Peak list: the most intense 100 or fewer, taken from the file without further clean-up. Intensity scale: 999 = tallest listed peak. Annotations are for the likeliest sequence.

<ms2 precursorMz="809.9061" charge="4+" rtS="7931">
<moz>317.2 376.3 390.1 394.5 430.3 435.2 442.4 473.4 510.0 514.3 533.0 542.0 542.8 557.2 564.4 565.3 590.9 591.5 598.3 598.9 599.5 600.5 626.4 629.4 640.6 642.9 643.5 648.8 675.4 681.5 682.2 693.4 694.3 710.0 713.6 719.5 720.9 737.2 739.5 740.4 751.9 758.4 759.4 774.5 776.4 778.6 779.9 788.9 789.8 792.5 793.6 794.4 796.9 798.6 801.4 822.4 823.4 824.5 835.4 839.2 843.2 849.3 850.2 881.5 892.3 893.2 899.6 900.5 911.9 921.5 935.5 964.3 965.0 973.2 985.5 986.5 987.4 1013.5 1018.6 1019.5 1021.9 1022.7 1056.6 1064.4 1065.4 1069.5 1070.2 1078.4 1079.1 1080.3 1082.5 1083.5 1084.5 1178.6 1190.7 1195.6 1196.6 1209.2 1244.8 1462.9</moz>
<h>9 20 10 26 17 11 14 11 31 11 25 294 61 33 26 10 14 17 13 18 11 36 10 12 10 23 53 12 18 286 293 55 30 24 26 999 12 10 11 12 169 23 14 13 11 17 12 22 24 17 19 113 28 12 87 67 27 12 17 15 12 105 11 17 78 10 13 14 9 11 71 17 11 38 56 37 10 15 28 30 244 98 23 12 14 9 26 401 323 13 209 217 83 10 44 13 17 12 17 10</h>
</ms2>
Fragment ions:
- 564.4: y4
- 693.4: y5 +E
- 822.4: y6 +E
- 985.5: y7 +Y
- 1082.5: y8 +P
- 542.0: y8²⁺
- 849.3: y13²⁺
- 681.5: b15³⁺
- 1078.4: b16²⁺ +L
- 719.5: b16³⁺
- 794.4: b5-H2O
- 1021.9: b15²⁺ or b23³⁺
- 565.3: y4+i
- 694.3: y5+i
- 823.4: y6+i
- 986.5: y7+i
What it could be:
1) (tmt)-LSRPERPDLVFEEEDLPYEEEIM(ox)R - 99%
Modifications: a TMT 6/10/11-plex tag on the N-terminus and oxidation on M23 | Chemical formula: C139[13C]4H223N34[15N]O48S | Precursor error: +1.3 ppm | Backbone bonds with an ion: 7 of 23 | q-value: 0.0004 | Protein: Pre-mRNA-splicing factor SYF1 (XAB2, Q9HCS7) | Location: 7-30 | Organism: Homo sapiens

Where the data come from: The sample was obtained from Homo sapiens. Sample details: run type: fraction series; strain: Jurkat; material: cells; health: T-cell acute lymphoblastic leukemia cell line; time: 4 hours; tmt channels: vehicle (DMSO) x3, ALV1 1 µM, ALV2 1 µM; fraction: 10. Cleavage enzyme: trypsin. Spectra from Orbitrap Fusion Lumos, fragmentation method CID. Fragment tolerance: 0.5 m/z.